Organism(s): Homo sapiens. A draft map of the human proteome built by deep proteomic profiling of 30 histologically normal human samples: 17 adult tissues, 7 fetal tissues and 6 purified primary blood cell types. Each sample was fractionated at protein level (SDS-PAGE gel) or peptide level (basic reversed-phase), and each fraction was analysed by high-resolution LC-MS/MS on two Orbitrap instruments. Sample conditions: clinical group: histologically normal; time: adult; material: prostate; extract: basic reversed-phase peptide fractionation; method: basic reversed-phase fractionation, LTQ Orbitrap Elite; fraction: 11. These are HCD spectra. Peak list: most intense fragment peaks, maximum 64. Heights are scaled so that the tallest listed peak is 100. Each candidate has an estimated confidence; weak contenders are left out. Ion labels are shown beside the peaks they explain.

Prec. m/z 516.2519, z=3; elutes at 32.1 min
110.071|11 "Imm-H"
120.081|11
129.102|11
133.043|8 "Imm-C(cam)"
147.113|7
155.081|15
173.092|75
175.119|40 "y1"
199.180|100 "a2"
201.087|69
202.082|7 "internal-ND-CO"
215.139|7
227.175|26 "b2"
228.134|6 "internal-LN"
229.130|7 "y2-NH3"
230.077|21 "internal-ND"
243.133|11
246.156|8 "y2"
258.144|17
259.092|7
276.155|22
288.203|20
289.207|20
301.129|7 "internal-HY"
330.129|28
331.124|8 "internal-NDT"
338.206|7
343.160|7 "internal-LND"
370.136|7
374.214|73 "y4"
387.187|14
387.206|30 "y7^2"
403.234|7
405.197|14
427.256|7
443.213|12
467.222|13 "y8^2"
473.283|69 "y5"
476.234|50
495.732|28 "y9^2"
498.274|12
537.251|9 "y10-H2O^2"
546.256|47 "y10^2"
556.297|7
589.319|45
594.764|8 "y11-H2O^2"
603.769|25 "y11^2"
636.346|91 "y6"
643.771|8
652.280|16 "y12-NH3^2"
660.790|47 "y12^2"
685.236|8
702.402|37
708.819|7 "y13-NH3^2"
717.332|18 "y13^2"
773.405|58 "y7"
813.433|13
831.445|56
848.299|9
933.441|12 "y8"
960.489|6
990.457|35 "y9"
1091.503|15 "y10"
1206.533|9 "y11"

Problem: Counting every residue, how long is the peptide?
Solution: Its length is 14 residues.

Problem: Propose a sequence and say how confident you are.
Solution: ILNDTGC[+57.0215]HYVGAAR, firm, 99%

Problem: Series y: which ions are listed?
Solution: y1, y2, y4, y5, y6, y7, y8, y9, y10, y11, y12 and y13.

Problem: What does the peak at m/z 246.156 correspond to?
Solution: The signal at m/z 246.156 is annotated y2: the last 2 residues (AR), charge 1+.

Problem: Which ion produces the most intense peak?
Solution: Peak m/z 199.180 -> a2: the first 2 residues (IL), charge 1+, minus CO.